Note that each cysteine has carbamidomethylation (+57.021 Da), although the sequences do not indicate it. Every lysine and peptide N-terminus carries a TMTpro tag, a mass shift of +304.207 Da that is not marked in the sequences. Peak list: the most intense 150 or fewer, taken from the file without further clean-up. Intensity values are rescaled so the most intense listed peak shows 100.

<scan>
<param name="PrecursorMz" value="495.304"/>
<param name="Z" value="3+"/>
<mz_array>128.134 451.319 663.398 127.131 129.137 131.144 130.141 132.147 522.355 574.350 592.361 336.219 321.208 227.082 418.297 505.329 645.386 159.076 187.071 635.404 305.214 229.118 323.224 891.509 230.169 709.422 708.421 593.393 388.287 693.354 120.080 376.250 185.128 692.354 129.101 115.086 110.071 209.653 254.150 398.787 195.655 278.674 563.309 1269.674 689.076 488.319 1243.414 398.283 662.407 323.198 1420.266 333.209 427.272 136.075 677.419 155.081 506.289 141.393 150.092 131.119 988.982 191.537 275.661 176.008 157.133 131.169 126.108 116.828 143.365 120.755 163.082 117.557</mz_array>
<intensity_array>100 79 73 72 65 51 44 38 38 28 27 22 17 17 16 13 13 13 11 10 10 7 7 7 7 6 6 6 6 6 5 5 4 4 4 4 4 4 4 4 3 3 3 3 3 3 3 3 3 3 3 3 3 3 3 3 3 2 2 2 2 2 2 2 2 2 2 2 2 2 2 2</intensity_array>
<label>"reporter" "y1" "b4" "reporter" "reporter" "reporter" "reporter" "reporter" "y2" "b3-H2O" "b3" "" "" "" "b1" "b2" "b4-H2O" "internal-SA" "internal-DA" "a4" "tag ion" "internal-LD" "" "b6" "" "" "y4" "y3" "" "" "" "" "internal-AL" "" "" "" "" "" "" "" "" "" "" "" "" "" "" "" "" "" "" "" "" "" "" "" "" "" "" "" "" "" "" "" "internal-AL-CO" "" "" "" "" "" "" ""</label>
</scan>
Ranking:
1. ISSALDAAK, very high, 99%
Modifications: only the fixed ones | Formula: C53[13C]14H116N12[15N]4O20 | Theoretical neutral mass: 1482.8903 Da | Backbone bonds with an ion: 8 of 8 | Observed mass: 1482.890 Da | Residues whose order the peaks leave open: none

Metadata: Cleavage enzyme: trypsin. Tandem mass spectra were obtained on Orbitrap Exploris 480. Note that fragments of known charge are reported as if singly charged.